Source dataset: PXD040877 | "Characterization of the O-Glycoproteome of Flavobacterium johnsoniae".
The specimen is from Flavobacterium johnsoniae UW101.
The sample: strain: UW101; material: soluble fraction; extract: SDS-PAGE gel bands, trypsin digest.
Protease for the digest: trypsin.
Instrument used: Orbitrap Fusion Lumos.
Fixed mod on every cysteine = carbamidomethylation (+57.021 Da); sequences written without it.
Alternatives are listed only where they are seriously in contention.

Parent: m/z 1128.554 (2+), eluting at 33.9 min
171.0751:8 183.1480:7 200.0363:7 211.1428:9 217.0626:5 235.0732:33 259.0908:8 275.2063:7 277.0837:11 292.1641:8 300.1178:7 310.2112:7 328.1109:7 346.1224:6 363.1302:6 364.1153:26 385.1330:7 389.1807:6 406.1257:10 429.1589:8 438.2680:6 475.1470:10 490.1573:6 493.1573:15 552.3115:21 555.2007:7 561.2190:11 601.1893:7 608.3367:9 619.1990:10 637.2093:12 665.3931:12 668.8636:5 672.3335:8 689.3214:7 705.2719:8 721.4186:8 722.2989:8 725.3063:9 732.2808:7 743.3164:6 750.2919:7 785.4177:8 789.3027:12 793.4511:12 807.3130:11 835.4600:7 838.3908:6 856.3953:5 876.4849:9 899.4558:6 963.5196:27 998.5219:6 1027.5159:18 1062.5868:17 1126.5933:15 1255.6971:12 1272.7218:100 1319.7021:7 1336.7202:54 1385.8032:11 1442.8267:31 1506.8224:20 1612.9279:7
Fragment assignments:
b2-CH4SO: 171.0751
int. LP-CO: 183.1480
int. LP: 211.1428
b2-H2O: 217.0626
b2: 235.0732
int. EE: 259.0908
y2: 275.2063
int. M[Oxidation]E: 277.0837
int. YK: 292.1641
b3-CH4SO: 300.1178
int. PIV: 310.2112
int. EES-H2O: 328.1109
int. EES: 346.1224
int. SM[Oxidation]Q: 363.1302
b3: 364.1153
int. M[Oxidation]QI: 389.1807
int. M[Oxidation]EE: 406.1257
b4-CH4SO: 429.1589
y3: 438.2680
b4-H2O: 475.1470
b4: 493.1573
y4: 552.3115
b6-H2O: 619.1990
b6: 637.2093
y5: 665.3931
y11^2+: 668.8636
int. PIVSM[Oxidation]Q: 672.3335
a7: 722.2989
b7-H2O: 732.2808
b8-CH4SO: 743.3164
b7: 750.2919
b8-H2O: 789.3027
y6: 793.4511
b8: 807.3130
b9-CH4SO: 856.3953
y7-CH4SO: 876.4849
y8-CH4SO: 963.5196
y8: 1027.5159
y9-CH4SO: 1062.5868
y9: 1126.5933
y11-CH4SO: 1272.7218
y11-NH3: 1319.7021
y11: 1336.7202
y12-CH4SO: 1385.8032
y13-CH4SO: 1442.8267
y13: 1506.8224
y15-CH4SO: 1612.9279
Peptide: SM[Oxidation]EESGIGLPIVSM[Oxidation]QINYKK
Assignment confidence: 99%
Bond coverage: 14 of 19; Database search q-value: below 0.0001; Protein match: Thioesterase superfamily protein (Fjoh_0004, A5FP27); Protein positions: 47-66; Order not fixed by the main ion series: S1-M2, S5-G6, P10-I11, S13-M14